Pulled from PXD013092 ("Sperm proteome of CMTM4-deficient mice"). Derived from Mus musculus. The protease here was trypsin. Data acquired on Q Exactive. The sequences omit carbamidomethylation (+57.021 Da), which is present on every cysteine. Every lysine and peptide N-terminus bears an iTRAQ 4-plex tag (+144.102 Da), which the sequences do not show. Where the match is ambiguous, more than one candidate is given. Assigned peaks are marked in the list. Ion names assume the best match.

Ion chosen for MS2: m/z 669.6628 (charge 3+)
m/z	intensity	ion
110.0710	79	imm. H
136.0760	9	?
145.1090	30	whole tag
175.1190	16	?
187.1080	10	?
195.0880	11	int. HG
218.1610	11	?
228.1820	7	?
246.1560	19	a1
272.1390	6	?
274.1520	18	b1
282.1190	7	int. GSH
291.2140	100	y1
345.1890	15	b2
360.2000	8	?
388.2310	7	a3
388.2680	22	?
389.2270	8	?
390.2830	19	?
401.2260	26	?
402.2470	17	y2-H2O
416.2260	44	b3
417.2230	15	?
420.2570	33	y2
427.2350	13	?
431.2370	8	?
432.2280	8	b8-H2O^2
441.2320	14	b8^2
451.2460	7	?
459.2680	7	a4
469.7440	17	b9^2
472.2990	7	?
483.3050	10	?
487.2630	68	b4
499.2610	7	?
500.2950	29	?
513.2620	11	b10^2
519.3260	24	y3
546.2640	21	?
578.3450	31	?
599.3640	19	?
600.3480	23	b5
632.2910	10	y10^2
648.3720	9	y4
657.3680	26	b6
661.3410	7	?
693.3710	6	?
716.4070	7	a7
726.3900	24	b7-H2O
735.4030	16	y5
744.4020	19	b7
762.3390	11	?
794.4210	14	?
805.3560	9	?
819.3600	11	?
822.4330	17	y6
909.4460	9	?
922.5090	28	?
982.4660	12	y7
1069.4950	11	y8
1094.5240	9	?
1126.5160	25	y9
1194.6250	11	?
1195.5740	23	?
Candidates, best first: {"EAAALGSHGSCSSEVEK": "99%"}
Chemical formula: C76[13C]6H135N23[15N]2O31S; Calculated mass: 2005.9619 Da; Error: +2.3 ppm; Intensity explained: 62%; Cleavages seen: 16 of 16; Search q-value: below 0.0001; From protein: V-type proton ATPase subunit G 1 (Atp6v1g1, Q9CR51); Taxon: Mus musculus; Precursor neutral mass: 2005.967 Da; Order not shown by the fragments: none